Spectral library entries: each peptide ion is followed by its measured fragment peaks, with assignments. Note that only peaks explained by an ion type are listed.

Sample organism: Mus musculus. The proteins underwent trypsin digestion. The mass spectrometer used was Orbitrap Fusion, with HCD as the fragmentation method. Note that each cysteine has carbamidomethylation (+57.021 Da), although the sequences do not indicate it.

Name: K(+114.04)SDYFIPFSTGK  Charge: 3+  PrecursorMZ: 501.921
{120.081, 25.5} imm. F
{129.102, 4.7} y1-H2O
{130.086, 1.9} y1-NH3
{136.076, 6.2} imm. Y
{147.113, 3.2} y1
{186.124, 3.1} y2-H2O
{204.134, 8.2} y2
{217.133, 11.7} PF-CO internal
{245.129, 7.3} PF internal
{287.171, 1.4} y3-H2O
{305.181, 9.7} y3
{314.151, 2.0} PFS-H2O internal
{318.671, 26.9} y6 2+
{330.176, 1.8} b2
{332.160, 5.3} PFS internal
{366.130, 3.0} SDY internal
{374.202, 2.3} y4-H2O
{392.214, 27.0} y4
{427.195, 3.8} b3-H2O
{433.209, 3.0} PFST internal
{445.203, 6.0} b3
{490.229, 2.4} PFSTG internal
{513.194, 1.6} SDYF internal
{521.271, 1.5} y5-H2O
{539.283, 22.8} y5
{580.277, 3.4} a4
{590.255, 3.5} b4-H2O
{608.268, 25.7} b4
{618.326, 6.1} y6-H2O
{636.335, 100.0} y6
{727.341, 9.9} a5
{737.325, 11.1} b5-H2O
{749.420, 2.4} y7
{755.336, 60.2} b5
{840.419, 1.4} a6
{850.412, 1.4} b6-H2O
{868.422, 4.7} b6
Estimated probability: 99%

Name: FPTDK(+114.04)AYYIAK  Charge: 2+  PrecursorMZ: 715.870
{120.081, 64.8} imm. F
{129.102, 51.1} y1-H2O
{130.086, 29.7} y1-NH3
{136.075, 48.3} imm. Y
{147.113, 73.4} y1
{171.112, 9.3} PT-CO internal
{199.107, 13.8} PT internal
{200.140, 23.4} y2-H2O
{217.133, 42.0} a2
{218.150, 100.0} y2
{245.128, 27.9} b2
{314.135, 14.0} PTD internal
{327.135, 7.8} YY internal
{328.168, 7.7} b3-H2O
{331.233, 31.3} y3
{459.217, 7.6} TDK(+114.04) internal
{461.204, 7.8} b4
{494.297, 29.2} y4
{593.805, 10.3} y9 2+
{627.312, 18.5} PTDK(+114.04)A internal
{633.330, 13.8} y10-H2O 2+
{642.335, 93.6} y10 2+
{657.360, 25.8} y5
{703.331, 9.3} b5
{728.396, 43.7} y6
{774.375, 13.4} b6
{790.368, 26.8} PTDK(+114.04)AY internal
{909.446, 19.8} a7
{937.445, 24.4} b7
{970.530, 32.3} y7
{1085.559, 36.9} y8
{1100.502, 40.2} b8
{1168.585, 8.3} y9-H2O
{1186.609, 78.0} y9
{1213.594, 12.4} b9
Estimated probability: 99%

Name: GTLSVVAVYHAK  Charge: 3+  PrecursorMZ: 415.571
{110.071, 23.3} imm. H
{129.102, 5.0} y1-H2O
{130.086, 2.9} y1-NH3
{131.081, 36.8} a2
{136.076, 9.3} imm. Y
{141.066, 10.2} b2-H2O
{143.118, 12.4} VA-CO internal
{147.113, 3.9} y1
{159.077, 23.9} b2
{159.113, 76.1} SV-CO internal
{171.113, 11.2} VA internal
{171.149, 17.2} VV-CO internal
{181.108, 4.2} HA-CO internal
{187.108, 35.4} SV internal
{199.144, 7.6} VV internal
{201.123, 15.4} y2-NH3
{209.103, 23.0} HA internal
{218.150, 13.9} y2
{254.150, 13.5} b3-H2O
{270.181, 8.6} VVA internal
{273.134, 9.1} YH-CO internal
{282.181, 17.1} LSV-H2O internal
{286.176, 11.1} SVV internal
{300.192, 3.6} LSV internal
{301.129, 32.0} YH internal
{337.197, 6.4} y3-H2O
{341.181, 7.5} b4-H2O
{344.693, 3.3} y6 2+
{355.208, 53.9} y3
{372.166, 16.9} YHA internal
{400.200, 17.0} VYH internal
{440.251, 9.3} b5-H2O
{471.235, 27.4} AVYH internal
{514.277, 7.3} b10 2+
{518.272, 57.3} y4
{539.320, 3.4} b6-H2O
{617.341, 43.7} y5
{688.378, 100.0} y6
{787.447, 57.2} y7
{886.516, 6.6} y8
{973.548, 7.6} y9
Estimated probability: 99%